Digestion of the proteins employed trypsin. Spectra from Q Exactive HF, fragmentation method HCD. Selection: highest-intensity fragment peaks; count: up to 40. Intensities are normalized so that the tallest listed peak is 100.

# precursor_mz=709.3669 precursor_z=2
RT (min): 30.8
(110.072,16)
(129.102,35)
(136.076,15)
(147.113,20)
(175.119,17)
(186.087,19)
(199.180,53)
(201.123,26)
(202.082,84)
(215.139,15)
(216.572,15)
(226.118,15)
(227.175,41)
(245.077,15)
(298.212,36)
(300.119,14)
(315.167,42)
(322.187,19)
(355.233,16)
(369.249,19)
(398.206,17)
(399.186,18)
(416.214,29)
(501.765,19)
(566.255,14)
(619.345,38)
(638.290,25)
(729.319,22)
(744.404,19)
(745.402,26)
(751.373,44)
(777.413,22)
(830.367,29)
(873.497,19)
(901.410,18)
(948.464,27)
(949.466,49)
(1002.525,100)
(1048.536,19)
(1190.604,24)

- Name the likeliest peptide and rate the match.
  SNLTPQSAPFVEK
Est. probability: 0.99

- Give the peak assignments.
  147.113 [y1 +K]; 619.345 [y5]; 777.413 [y7 +SA]; 1002.525 [y9 +PQ]; 501.765 [y9^2+]; 202.082 [b2 +SN]; 315.167 [b3 +L]; 416.214 [b4 +T]; 129.102 [y1-H2O]; 398.206 [b4-H2O]; 399.186 [b4-NH3]

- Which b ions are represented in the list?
  b2, b3 and b4.

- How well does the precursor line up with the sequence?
  The m/z should be 709.3697 in theory, so the error is -4.0 ppm.

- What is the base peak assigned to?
  The ion y9 accounts for m/z 1002.525: the last 9 residues (PQSAPFVEK), charge 1+.

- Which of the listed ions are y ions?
  y1, y5, y7 and y9.